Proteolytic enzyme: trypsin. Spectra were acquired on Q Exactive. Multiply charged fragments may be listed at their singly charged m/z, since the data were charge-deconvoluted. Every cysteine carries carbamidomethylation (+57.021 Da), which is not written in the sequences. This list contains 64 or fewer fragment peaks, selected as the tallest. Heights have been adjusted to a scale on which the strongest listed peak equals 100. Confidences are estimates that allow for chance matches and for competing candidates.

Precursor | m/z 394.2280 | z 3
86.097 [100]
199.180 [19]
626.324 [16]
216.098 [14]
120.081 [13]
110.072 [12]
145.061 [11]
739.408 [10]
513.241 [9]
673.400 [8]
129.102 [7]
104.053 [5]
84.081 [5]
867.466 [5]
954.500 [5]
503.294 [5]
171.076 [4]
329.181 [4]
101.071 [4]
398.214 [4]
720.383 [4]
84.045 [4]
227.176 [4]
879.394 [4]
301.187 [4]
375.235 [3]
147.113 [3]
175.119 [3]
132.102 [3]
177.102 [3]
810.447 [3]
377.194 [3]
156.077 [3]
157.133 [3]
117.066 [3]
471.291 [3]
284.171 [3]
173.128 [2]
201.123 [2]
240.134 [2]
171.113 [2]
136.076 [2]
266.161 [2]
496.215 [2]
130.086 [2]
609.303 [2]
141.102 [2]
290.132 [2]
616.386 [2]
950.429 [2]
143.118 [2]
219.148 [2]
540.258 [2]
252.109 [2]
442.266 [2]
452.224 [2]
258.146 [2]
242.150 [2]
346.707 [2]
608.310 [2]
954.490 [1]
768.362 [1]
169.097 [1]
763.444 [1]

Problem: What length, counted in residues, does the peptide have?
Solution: Number of residues: 11.

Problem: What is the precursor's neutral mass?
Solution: Mass (neutral) 1179.662 Da, computed as (m/z − 1.00728) × 3.

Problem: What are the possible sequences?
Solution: LLSGALLDNHK (confidence 0.99)

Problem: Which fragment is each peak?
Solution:
m/z 84.081: imm(K-NH3)
m/z 86.097: imm(L/I)
m/z 110.072: imm(H)
m/z 117.066: int. SG-CO
m/z 129.102: y1-H2O
m/z 130.086: y1-NH3
m/z 145.061: int. SG
m/z 147.113: y1
m/z 173.128: int. LS-CO
m/z 199.180: a2
m/z 201.123: int. LS
m/z 216.098: int. SGA
m/z 227.176: b2
m/z 240.134: int. LSG-H2O
m/z 242.150: int. GAL
m/z 252.109: int. NH
m/z 258.146: int. LSG
m/z 266.161: y2-H2O
m/z 284.171: y2
m/z 329.181: int. LSGA
m/z 398.214: y3
m/z 442.266: b5
m/z 496.215: y4-NH3
m/z 513.241: y4
m/z 608.310: y5-H2O
m/z 609.303: y5-NH3
m/z 626.324: y5
m/z 739.408: y6
m/z 810.447: y7
m/z 867.466: y8
m/z 954.500: y9